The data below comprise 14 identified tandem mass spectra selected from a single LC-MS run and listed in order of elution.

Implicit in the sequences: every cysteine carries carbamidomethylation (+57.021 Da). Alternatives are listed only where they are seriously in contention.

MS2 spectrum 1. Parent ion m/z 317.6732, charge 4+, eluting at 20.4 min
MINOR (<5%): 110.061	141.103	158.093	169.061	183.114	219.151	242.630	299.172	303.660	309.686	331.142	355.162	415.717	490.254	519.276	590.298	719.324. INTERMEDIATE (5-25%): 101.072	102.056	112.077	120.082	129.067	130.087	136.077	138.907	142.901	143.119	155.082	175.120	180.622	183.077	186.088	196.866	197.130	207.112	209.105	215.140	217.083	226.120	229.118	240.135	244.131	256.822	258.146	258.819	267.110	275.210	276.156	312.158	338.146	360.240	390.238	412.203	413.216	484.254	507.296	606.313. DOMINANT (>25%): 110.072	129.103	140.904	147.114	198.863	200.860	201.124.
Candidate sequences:
1. EAVKQDIAHEK, 99%
Theoretical neutral mass: 1266.6568 Da | Residues whose order the peaks leave open: E1-D6
Annotated peaks:
m/z 101.072: immonium Q
m/z 102.056: a1
m/z 110.072: immonium H
m/z 129.103: y1-H2O
m/z 130.087: y1-NH3
m/z 147.114: y1
m/z 183.077: b2-H2O
m/z 207.112: y3++
m/z 242.630: y4++
m/z 258.146: y2-H2O
m/z 276.156: y2
m/z 299.172: y5++
m/z 338.146: internal AHE
m/z 412.203: y7-NH3++
m/z 413.216: y3
m/z 484.254: y4

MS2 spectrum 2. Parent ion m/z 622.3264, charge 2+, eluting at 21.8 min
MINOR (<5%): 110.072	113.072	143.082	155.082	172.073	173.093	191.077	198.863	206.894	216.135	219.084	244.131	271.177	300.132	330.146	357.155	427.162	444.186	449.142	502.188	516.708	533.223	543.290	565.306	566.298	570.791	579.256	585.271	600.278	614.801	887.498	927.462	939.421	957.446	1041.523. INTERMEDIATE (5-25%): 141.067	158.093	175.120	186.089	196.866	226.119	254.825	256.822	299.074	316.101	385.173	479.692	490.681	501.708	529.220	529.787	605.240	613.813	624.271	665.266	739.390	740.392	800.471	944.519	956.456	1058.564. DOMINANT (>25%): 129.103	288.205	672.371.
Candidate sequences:
1. NANGSKPTADIR, 99%
Theoretical neutral mass: 1242.6317 Da | Residues whose order the peaks leave open: P7-D10
Annotated peaks:
m/z 155.082: internal TA-H2O
m/z 158.093: a2
m/z 172.073: internal NG
m/z 173.093: internal TA
m/z 175.120: y1
m/z 186.089: b2
m/z 216.135: internal SK
m/z 271.177: y2-NH3
m/z 288.205: y2
m/z 300.132: b3
m/z 330.146: internal ANGS
m/z 357.155: b4
m/z 385.173: internal PTAD
m/z 427.162: b5-NH3
m/z 444.186: b5
m/z 529.787: y10++
m/z 565.306: y11++
m/z 613.813: parent-NH3++
m/z 672.371: y6
m/z 800.471: y7
m/z 887.498: y8
m/z 939.421: b10-NH3
m/z 944.519: y9
m/z 956.456: b10
m/z 1058.564: y10

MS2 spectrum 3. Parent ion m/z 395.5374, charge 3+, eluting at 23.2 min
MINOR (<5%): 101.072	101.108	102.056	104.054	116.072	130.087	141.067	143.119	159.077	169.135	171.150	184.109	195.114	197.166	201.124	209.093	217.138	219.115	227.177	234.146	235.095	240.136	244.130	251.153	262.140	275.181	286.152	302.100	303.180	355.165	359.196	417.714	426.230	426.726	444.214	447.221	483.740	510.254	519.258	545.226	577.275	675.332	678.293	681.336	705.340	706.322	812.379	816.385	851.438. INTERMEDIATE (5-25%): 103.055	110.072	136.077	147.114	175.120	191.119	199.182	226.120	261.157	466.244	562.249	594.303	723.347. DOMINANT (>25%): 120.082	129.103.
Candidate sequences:
1. KLMMANHPDK, 90%
Theoretical neutral mass: 1183.5842 Da | Residues whose order the peaks leave open: K1-M3, A5-H7
Annotated peaks:
m/z 101.108: a1
m/z 104.054: immonium M
m/z 110.072: immonium H
m/z 129.103: y1-H2O
m/z 130.087: y1-NH3
m/z 147.114: y1
m/z 244.130: y2-H2O
m/z 262.140: y2
m/z 359.196: y3
m/z 681.336: y6
m/z 812.379: y7
Probable co-eluting peptide: FADKEQYQR (3+), giving y1 175.120, b2 219.115, y2 303.180, y3 466.244, y4 594.303, y5 723.347, y6 851.438

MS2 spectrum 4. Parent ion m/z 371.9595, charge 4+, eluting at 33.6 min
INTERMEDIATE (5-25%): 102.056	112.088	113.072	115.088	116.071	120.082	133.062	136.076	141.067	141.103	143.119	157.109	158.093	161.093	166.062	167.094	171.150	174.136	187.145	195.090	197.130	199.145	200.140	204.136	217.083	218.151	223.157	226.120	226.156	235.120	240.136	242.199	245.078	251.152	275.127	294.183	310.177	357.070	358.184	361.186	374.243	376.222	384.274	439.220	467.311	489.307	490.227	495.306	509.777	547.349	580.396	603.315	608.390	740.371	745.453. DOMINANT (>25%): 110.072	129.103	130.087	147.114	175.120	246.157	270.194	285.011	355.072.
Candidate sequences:
1. RIPQIHHIEDAR, 99%
Theoretical neutral mass: 1483.8008 Da | Residues whose order the peaks leave open: R1-I2, P3-Q4
Annotated peaks:
m/z 102.056: immonium E
m/z 110.072: immonium H
m/z 112.088: immonium R-NH3
m/z 157.109: y1-H2O
m/z 158.093: y1-NH3
m/z 175.120: y1
m/z 242.199: a2
m/z 246.157: y2
m/z 270.194: b2
m/z 361.186: y3
m/z 439.220: y7++
m/z 467.311: a4
m/z 490.227: y4
m/z 495.306: b4
m/z 580.396: a5
m/z 603.315: y5
m/z 608.390: b5
m/z 740.371: y6
m/z 745.453: b6

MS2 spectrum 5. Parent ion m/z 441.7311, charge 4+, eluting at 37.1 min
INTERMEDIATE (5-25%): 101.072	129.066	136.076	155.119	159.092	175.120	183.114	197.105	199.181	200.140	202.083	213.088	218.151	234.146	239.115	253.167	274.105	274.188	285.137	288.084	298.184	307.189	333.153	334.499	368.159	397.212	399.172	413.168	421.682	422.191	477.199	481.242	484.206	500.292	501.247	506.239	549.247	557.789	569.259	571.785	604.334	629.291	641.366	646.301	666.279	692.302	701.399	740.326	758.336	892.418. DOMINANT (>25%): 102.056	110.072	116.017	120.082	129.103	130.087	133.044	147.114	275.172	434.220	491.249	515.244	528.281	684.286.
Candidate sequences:
1. EEKDAHISHIISEGAK, 90%
Theoretical neutral mass: 1762.8850 Da | Residues whose order the peaks leave open: E1-I10, S12-E13
Annotated peaks:
m/z 102.056: a1
m/z 110.072: immonium H
m/z 129.103: y1-H2O
m/z 130.087: y1-NH3
m/z 147.114: y1
m/z 200.140: y2-H2O
m/z 218.151: y2
m/z 274.105: internal SEG
m/z 275.172: y3
m/z 484.206: b4-H2O
m/z 491.249: y5
m/z 515.244: b9-H2O++
m/z 571.785: b10-H2O++
m/z 604.334: y6
m/z 692.302: b6-H2O
m/z 892.418: b8-H2O

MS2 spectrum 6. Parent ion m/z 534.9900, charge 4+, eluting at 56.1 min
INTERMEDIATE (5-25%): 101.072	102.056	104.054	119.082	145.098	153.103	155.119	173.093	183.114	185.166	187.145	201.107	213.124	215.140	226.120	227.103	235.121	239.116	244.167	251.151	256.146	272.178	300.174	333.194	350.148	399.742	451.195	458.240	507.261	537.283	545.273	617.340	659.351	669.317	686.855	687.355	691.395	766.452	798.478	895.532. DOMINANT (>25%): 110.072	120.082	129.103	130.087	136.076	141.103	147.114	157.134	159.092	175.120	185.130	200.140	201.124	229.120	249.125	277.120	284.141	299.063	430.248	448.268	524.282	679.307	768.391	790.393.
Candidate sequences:
1. VETHPDPHTDYNDADPWK, 90%
Theoretical neutral mass: 2135.9185 Da | Residues whose order the peaks leave open: V1-E2, T3-D6, P7-A14
Annotated peaks:
m/z 102.056: immonium E
m/z 110.072: immonium H
m/z 129.103: y1-H2O
m/z 130.087: y1-NH3
m/z 136.076: immonium Y
m/z 147.114: y1
m/z 159.092: immonium W
m/z 201.124: a2
m/z 229.120: b2
m/z 333.194: y2
m/z 350.148: internal HPD
m/z 430.248: y3
m/z 451.195: internal THPD
m/z 545.273: y4
m/z 679.307: b6

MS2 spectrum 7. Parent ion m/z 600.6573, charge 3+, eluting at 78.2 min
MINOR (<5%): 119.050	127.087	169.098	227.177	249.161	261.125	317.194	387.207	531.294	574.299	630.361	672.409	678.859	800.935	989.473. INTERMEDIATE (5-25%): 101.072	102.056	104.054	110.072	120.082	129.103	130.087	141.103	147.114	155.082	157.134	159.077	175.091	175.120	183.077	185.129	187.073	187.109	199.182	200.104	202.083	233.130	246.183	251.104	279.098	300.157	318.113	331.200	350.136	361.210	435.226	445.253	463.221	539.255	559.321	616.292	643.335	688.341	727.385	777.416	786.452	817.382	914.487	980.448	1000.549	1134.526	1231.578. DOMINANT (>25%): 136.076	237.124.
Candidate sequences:
1. AQSNLDKLNNDLIDVK, 90%
Theoretical neutral mass: 1798.9425 Da | Residues whose order the peaks leave open: A1-Q2, S3-I13
Annotated peaks:
m/z 101.072: immonium Q
m/z 129.103: y1-H2O
m/z 130.087: y1-NH3
m/z 147.114: y1
m/z 183.077: b2-NH3
m/z 200.104: b2
m/z 246.183: y2
m/z 361.210: y3
m/z 800.935: y14++

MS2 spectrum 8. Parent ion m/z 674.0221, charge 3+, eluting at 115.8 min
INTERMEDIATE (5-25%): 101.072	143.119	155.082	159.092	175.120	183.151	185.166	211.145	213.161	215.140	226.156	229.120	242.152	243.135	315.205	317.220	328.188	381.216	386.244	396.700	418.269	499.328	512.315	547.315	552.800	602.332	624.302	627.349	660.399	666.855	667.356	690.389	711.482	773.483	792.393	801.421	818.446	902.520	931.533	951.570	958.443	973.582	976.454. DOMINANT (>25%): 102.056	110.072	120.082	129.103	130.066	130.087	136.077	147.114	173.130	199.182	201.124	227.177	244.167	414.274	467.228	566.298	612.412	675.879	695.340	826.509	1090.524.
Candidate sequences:
1. SKENETWTIIQFEPGLK, 90%
Theoretical neutral mass: 2019.0313 Da | Residues whose order the peaks leave open: S1-I9, F12-E13, G15-L16
Annotated peaks:
m/z 101.072: immonium Q
m/z 102.056: immonium E
m/z 120.082: immonium F
m/z 129.103: y1-H2O
m/z 130.087: y1-NH3
m/z 147.114: y1
m/z 159.092: immonium W
m/z 317.220: y3
m/z 414.274: y4
m/z 690.389: y6
m/z 801.421: y7-NH3
m/z 818.446: y7
m/z 931.533: y8

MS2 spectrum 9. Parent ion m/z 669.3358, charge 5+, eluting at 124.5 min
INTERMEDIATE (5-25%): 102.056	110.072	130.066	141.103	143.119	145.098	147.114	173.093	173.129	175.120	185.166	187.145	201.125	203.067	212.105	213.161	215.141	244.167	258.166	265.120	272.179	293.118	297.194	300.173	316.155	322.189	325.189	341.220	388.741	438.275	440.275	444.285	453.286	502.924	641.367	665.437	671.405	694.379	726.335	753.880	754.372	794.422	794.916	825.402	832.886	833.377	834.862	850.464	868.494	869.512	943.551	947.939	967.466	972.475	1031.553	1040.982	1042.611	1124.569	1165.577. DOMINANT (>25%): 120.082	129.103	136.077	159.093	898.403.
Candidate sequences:
1. VLKP[Oxidation]GGVFGVYEWVMTDKYDETNEEHRK, 85%
2. none of these, 15%
Theoretical neutral mass: 3341.6027 Da | Residues whose order the peaks leave open: V1-L2, K3-E12, T16-E25, H26-R27
Annotated peaks:
m/z 102.056: immonium E
m/z 110.072: immonium H
m/z 120.082: immonium F
m/z 129.103: y1-H2O
m/z 136.077: immonium Y
m/z 147.114: y1
m/z 159.093: immonium W
m/z 185.166: a2
m/z 213.161: b2
m/z 440.275: y3
m/z 832.886: y13++
m/z 898.403: y14++
m/z 947.939: y15++
m/z 1040.982: y16++

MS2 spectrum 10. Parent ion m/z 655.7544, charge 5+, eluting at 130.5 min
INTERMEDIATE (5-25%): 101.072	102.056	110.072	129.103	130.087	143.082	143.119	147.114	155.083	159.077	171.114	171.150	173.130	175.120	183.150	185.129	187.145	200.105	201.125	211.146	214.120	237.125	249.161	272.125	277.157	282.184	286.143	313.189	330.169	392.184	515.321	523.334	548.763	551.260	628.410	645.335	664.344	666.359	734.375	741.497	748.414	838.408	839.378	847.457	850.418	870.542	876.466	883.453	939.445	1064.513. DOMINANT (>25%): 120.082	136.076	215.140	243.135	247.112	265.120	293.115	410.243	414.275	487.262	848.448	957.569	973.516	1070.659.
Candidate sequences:
1. YEVLSAAIGTSTLPSTSTPLAQIPGATSHLYK, 90%
Theoretical neutral mass: 3273.7133 Da | Residues whose order the peaks leave open: Y1-E2, L4-A7, G9-I23, G25-Y31
Annotated peaks:
m/z 101.072: immonium Q
m/z 102.056: immonium E
m/z 110.072: immonium H
m/z 129.103: y1-H2O
m/z 130.087: y1-NH3
m/z 136.076: immonium Y
m/z 147.114: y1
m/z 265.120: a2
m/z 282.184: internal PLA
m/z 286.143: internal PST
m/z 293.115: b2
m/z 313.189: internal LAQ
m/z 392.184: b3
m/z 410.243: internal PLAQ
m/z 487.262: y9++
m/z 551.260: internal PGATSH
m/z 734.375: b7
m/z 847.457: b8
m/z 876.466: y8
m/z 973.516: y9

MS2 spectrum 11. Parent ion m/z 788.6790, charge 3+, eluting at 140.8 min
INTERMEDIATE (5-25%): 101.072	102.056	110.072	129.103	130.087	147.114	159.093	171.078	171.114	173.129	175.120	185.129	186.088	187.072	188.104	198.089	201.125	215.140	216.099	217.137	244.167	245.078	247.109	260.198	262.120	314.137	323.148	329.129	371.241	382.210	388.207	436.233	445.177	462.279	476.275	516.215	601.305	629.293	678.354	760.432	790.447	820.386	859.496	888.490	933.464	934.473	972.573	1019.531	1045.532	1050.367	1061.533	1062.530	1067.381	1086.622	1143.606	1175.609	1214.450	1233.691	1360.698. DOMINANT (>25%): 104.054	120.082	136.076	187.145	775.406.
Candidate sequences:
1. QYEDDETGEFMMLPTDMALK, 90%
Theoretical neutral mass: 2363.0007 Da | Residues whose order the peaks leave open: Q1-E9, T15-D16, M17-A18
Annotated peaks:
m/z 101.072: a1
m/z 102.056: immonium E
m/z 104.054: immonium M
m/z 120.082: immonium F
m/z 129.103: y1-H2O
m/z 130.087: y1-NH3
m/z 136.076: immonium Y
m/z 147.114: y1
m/z 185.129: internal AL
m/z 187.072: internal GE
m/z 245.078: internal ED
m/z 260.198: y2
m/z 314.137: internal PTD
m/z 388.207: y7++
m/z 436.233: y8-NH3++
m/z 445.177: internal PTDM
m/z 462.279: y4
m/z 516.215: internal PTDMA
m/z 678.354: y6
m/z 775.406: y7
m/z 888.490: y8
m/z 1019.531: y9
m/z 1050.367: b9-NH3
m/z 1067.381: b9
m/z 1214.450: b10

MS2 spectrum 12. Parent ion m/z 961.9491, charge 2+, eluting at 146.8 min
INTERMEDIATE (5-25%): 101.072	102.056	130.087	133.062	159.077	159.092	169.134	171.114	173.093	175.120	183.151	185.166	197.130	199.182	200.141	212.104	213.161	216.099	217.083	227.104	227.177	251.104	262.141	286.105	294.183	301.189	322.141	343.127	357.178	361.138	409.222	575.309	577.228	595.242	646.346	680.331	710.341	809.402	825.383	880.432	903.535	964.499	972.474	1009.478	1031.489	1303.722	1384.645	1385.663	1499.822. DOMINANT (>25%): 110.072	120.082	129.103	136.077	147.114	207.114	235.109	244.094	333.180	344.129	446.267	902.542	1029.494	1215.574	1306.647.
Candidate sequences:
1. SFSDTGIWGYYAEIADK, 99%
Theoretical neutral mass: 1921.8734 Da | Residues whose order the peaks leave open: S1-F2, D4-G6
Annotated peaks:
m/z 102.056: immonium E
m/z 120.082: immonium F
m/z 129.103: y1-H2O
m/z 130.087: y1-NH3
m/z 136.077: immonium Y
m/z 147.114: y1
m/z 159.077: internal TG
m/z 159.092: immonium W
m/z 171.114: internal GI
m/z 207.114: a2
m/z 217.083: internal DT
m/z 235.109: b2
m/z 262.141: y2
m/z 322.141: b3
m/z 333.180: y3
m/z 361.138: internal SDTG
m/z 446.267: y4
m/z 575.309: y5
m/z 577.228: b6-H2O
m/z 595.242: b6
m/z 646.346: y6
m/z 809.402: y7
m/z 972.474: y8
m/z 1029.494: y9
m/z 1215.574: y10

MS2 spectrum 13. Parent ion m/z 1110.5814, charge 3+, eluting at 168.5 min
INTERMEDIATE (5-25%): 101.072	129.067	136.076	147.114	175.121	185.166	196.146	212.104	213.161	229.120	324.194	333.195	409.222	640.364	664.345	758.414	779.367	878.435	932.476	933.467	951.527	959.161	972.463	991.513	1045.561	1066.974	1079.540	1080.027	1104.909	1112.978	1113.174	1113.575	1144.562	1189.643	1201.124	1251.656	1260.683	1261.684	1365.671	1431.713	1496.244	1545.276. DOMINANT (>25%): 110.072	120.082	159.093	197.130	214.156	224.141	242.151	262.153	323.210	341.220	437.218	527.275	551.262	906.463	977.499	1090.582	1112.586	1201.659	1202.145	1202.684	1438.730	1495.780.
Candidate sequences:
1. QIVLFDTLIEHNSTEETVAVLAHEIGHWK, 90%
Theoretical neutral mass: 3328.7092 Da | Residues whose order the peaks leave open: Q1-I2, F5-E10, H11-V18, H23-E24, G26-H27
Annotated peaks:
m/z 101.072: a1
m/z 110.072: immonium H
m/z 120.082: immonium F
m/z 147.114: y1
m/z 159.093: immonium W
m/z 185.166: internal IV-CO
m/z 213.161: internal IV
m/z 214.156: a2
m/z 224.141: b2-H2O
m/z 242.151: b2
m/z 323.210: b3-H2O
m/z 324.194: b3-NH3
m/z 333.195: y2
m/z 341.220: b3
m/z 437.218: internal HEIG
m/z 527.275: y4
m/z 640.364: y5
m/z 906.463: y7
m/z 977.499: y8
m/z 1079.540: y19++
m/z 1090.582: y9
m/z 1104.909: parent-NH3+++
m/z 1189.643: y10
m/z 1260.683: y11
m/z 1261.684: y11 iso1
m/z 1438.730: y25++

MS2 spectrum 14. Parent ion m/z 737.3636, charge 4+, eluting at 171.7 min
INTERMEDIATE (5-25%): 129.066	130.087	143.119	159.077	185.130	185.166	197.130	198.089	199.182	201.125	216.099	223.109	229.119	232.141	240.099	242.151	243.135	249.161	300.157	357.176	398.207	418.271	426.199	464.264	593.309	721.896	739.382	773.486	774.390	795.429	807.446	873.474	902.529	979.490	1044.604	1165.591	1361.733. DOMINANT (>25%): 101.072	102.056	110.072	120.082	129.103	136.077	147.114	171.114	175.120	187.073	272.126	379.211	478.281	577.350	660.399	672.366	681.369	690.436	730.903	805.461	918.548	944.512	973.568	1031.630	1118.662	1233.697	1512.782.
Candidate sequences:
1. GDVIYSAETDVHFPHLSVGDTLEFAAR, 90%
Theoretical neutral mass: 2945.4196 Da | Residues whose order the peaks leave open: G1-V3, I4-F13, P14-L16, S17-V18, G19-D20, T21-L22, F24-A26
Annotated peaks:
m/z 102.056: immonium E
m/z 110.072: immonium H
m/z 120.082: immonium F
m/z 136.077: immonium Y
m/z 175.120: y1
m/z 272.126: b3
m/z 464.264: y4
m/z 593.309: y5
m/z 807.446: y7
m/z 979.490: y9
m/z 1165.591: y11
m/z 1512.782: y14

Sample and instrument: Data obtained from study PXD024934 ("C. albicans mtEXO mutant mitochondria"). Derived from Candida albicans. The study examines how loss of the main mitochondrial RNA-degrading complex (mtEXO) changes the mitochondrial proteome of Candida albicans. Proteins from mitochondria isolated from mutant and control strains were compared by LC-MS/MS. Sample details: material: isolated mitochondria; extract: FASP trypsin digest. Proteins were proteolysed with trypsin. Instrument and fragmentation method: LTQ Orbitrap Elite, HCD.